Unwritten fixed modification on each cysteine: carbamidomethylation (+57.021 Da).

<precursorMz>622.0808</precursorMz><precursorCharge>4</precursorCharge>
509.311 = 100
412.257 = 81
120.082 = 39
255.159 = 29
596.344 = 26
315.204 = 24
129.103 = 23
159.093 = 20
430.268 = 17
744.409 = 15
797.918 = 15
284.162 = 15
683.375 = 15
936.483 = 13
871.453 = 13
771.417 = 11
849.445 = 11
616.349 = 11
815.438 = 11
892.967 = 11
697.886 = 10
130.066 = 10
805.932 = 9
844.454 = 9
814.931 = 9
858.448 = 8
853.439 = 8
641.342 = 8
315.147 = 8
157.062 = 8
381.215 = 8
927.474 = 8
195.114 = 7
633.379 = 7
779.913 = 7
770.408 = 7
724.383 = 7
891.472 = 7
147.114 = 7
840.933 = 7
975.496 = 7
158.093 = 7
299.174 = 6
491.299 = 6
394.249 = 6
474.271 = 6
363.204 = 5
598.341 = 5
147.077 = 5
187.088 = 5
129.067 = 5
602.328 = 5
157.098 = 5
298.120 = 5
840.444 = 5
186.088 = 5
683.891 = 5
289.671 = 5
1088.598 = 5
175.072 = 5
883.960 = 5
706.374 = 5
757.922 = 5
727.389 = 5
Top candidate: KSTIWQFFSRLFSSSSSPPPAK (very high)
Precursor error: +5.6 ppm
Intensity explained: 79%
Backbone bonds with an ion: 17 of 21
Taxon: Homo sapiens
Measured neutral mass: 2484.294 Da
Matched peaks: 120.082 = immonium F | 129.103 = y1-H2O | 147.077 = int SS-CO | 147.114 = y1 | 157.062 = int SS-H2O | 159.093 = b3²⁺ | 175.072 = int SS | 195.114 = int PP | 255.159 = y5²⁺ | 289.671 = y6-H2O²⁺ | 299.174 = b3-H2O | 315.147 = int WQ | 315.204 = y3 | 363.204 = int PPPA | 394.249 = y4-H2O | 412.257 = y4 | 430.268 = b4 | 509.311 = y5 | 596.344 = y6 | 598.341 = b5-H2O | 616.349 = b5 | 641.342 = b10²⁺ | 683.375 = y7 | 697.886 = b11²⁺ | 724.383 = y14²⁺ | 727.389 = b6-NH3 | 744.409 = b6 | 770.408 = y8 | 771.417 = b12²⁺ | 797.918 = y15²⁺ | 805.932 = b13-H2O²⁺ | 814.931 = b13²⁺ | 815.438 = b13²⁺+i | 849.445 = b14-H2O²⁺ | 858.448 = b14²⁺ | 871.453 = y16²⁺ | 891.472 = b7 | 892.967 = b15-H2O²⁺ | 936.483 = b16-H2O²⁺

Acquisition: organism=Homo sapiens. Proteolytic enzyme: trypsin. Fragment ions were generated by HCD.